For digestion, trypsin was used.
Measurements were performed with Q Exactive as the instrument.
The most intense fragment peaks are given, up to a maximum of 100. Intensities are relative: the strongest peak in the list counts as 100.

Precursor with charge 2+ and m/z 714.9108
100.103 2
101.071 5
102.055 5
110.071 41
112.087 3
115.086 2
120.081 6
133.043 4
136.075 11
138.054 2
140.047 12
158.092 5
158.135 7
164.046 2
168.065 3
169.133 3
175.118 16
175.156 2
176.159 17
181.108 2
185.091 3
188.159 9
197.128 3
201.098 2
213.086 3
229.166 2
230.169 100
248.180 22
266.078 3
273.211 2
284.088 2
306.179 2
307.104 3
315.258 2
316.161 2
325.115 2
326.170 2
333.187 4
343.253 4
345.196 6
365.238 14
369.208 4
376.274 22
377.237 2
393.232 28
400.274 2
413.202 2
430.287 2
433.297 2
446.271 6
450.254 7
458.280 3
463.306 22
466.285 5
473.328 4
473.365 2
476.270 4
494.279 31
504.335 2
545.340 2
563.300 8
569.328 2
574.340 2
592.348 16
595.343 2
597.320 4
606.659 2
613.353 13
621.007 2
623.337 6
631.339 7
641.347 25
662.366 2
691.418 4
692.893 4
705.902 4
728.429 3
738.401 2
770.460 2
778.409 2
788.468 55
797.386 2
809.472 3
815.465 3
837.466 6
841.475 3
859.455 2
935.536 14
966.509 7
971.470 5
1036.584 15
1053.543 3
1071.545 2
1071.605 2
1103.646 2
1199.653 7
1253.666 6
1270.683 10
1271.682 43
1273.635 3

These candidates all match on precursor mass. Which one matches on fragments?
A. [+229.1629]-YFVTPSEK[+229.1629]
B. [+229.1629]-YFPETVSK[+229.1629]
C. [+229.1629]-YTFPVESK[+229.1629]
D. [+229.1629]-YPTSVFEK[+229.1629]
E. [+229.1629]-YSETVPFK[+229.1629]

C, i.e. [+229.1629]-YTFPVESK[+229.1629].

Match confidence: very high
Peak assignments: imm E (102.055), imm F (120.081), imm Y (136.075), whole tag (230.169), internal PVE (326.170), a1 (365.238), y1 (376.274), b1 (393.232), internal PVES (413.202), y2 (463.306), a2 (466.285), b2-H2O (476.270), b2 (494.279), y3-H2O (574.340), y3 (592.348), a3 (613.353), b3-H2O (623.337), b3 (641.347), y4 (691.418), p-H2O 2+ (705.902), b4 (738.401), y5-H2O (770.460), y5 (788.468), a5 (809.472), b5 (837.466), y6 (935.536), b6 (966.509), y7 (1036.584), b7 (1053.543)